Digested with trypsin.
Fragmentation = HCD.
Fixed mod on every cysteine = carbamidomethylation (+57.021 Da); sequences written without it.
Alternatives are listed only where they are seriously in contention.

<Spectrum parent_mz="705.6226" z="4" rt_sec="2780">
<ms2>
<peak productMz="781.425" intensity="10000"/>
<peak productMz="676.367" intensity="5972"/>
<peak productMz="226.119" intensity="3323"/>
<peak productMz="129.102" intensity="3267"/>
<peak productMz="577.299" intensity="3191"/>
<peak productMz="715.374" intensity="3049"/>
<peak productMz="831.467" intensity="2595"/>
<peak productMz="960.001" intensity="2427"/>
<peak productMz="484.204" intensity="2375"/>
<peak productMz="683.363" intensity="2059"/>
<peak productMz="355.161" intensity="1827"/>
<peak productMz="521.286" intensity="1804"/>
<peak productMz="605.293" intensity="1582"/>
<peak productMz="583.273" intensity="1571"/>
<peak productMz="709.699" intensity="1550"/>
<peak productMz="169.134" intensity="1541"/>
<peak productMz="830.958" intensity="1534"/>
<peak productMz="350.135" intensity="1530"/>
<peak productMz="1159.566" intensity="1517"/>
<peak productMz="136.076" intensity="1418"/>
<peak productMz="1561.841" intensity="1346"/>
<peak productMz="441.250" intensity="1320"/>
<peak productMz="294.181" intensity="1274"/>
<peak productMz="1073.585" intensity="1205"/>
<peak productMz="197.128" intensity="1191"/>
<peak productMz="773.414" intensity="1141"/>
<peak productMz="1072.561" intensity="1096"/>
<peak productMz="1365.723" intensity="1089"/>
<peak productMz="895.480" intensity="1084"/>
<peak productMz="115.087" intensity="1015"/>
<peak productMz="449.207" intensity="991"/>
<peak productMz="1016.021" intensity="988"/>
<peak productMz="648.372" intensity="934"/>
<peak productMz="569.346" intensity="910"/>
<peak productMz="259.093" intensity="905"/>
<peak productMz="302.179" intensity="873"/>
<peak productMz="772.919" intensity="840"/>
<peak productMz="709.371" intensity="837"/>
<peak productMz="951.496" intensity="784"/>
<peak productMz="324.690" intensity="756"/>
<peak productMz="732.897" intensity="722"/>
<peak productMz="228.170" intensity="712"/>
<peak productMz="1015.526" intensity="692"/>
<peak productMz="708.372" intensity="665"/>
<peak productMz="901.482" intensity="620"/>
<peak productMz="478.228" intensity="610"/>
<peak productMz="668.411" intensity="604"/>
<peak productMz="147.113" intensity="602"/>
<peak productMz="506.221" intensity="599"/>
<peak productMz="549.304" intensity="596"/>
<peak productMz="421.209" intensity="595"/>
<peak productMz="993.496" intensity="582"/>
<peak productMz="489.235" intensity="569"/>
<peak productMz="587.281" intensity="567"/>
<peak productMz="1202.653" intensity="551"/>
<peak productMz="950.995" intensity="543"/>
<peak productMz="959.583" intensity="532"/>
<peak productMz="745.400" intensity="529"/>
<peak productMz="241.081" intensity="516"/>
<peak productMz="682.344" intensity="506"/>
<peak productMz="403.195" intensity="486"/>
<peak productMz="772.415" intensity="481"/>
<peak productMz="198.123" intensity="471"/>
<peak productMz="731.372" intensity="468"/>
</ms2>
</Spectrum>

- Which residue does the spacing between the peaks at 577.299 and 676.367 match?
  The distance between the peaks is 99.068, which fits the residue mass of valine (V), 99.068.

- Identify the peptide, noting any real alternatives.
  VKEGYVPQEEVPVYENKYVKFFK, 0.99

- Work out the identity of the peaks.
  781.425	y12 2+
676.367	b6
226.119	int. PQ
129.102	y1-H2O
577.299	b5
715.374	y17 3+
831.467	y13 2+ isotope
960.001	y15 2+
484.204	int. PQEE
683.363	y10 2+
355.161	int. PQE
521.286	y12 3+
583.273	int. PQEEV
169.134	int. VP-CO
830.958	y13 2+
350.135	int. EGY
1159.566	b10
136.076	Y immonium
1561.841	y12
441.250	y3
294.181	y2
197.128	int. VP
773.414	b7
1072.561	y17 2+
1365.723	y10
895.480	y14 2+
449.207	int. EGYV
1016.021	y16-NH3 2+ isotope
648.372	a6
569.346	y4
259.093	int. EE
772.919	y12-H2O 2+ isotope
951.496	y15-NH3 2+
732.897	y11 2+
228.170	b2
1015.526	y16-NH3 2+
901.482	b8
478.228	int. KEGY
668.411	y5
147.113	y1
506.221	int. VYEN
549.304	a5
489.235	int. PVYE
1202.653	y9
950.995	y15-H2O 2+
241.081	int. EE-H2O
772.415	y12-H2O 2+
198.123	int. PQ-CO
731.372	int. PVYENK

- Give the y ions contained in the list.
  y1, y2, y3, y4, y5, y9, y10, y11, y12, y13, y14, y15 and y17.

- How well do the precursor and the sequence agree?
  The error is +1.1 ppm, given a calculated m/z of 705.6218.

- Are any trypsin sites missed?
  The missed-cleavage count is 3, with no cut after K2, K17 and K20.

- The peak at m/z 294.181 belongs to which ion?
  m/z 294.181 is identified as y2, representing the last 2 residues (FK), charge 1+.